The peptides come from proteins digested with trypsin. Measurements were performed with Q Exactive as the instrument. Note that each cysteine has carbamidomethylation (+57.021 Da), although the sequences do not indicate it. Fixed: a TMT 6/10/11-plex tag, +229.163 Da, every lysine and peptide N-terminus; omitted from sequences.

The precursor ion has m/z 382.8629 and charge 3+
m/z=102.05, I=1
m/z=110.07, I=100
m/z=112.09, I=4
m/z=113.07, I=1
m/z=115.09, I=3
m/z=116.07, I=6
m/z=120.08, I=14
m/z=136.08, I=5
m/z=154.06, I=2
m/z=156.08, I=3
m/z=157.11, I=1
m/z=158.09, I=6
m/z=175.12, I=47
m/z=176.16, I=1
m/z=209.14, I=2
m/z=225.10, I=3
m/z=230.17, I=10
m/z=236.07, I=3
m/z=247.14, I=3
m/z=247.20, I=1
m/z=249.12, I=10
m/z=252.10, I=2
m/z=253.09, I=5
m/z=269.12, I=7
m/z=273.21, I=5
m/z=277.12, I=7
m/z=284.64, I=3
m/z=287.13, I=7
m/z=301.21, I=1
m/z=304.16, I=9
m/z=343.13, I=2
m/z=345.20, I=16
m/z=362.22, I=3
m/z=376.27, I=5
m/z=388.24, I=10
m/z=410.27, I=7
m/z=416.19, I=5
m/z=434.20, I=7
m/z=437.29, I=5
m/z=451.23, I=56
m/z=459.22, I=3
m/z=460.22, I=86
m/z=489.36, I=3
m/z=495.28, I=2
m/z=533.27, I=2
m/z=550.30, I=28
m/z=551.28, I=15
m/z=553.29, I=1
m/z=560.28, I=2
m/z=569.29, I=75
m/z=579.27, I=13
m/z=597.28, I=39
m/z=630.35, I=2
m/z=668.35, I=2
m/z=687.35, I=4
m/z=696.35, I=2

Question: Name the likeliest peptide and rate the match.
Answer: DDHVFER
Assignment confidence: 99%

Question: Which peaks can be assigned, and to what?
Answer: 175.12 (y1); 304.16 (y2); 451.23 (y3); 550.30 (y4); 687.35 (y5); 345.20 (b1); 460.22 (b2); 597.28 (b3); 696.35 (b4); 157.11 (y1-H2O); 158.09 (y1-NH3); 287.13 (y2-NH3); 434.20 (y3-NH3); 533.27 (y4-NH3); 579.27 (b3-H2O); 569.29 (a3); 668.35 (a4); 225.10 (int DH-CO); 247.14 (int VF); 249.12 (int FE-CO); 253.09 (int DH); 277.12 (int FE); 102.05 (immonium E); 110.07 (immonium H); 112.09 (immonium R-NH3); 120.08 (immonium F); 230.17 (cleaved tag)

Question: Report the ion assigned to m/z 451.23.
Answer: m/z 451.23 is identified as y3, representing the last 3 residues (FER), charge 1+.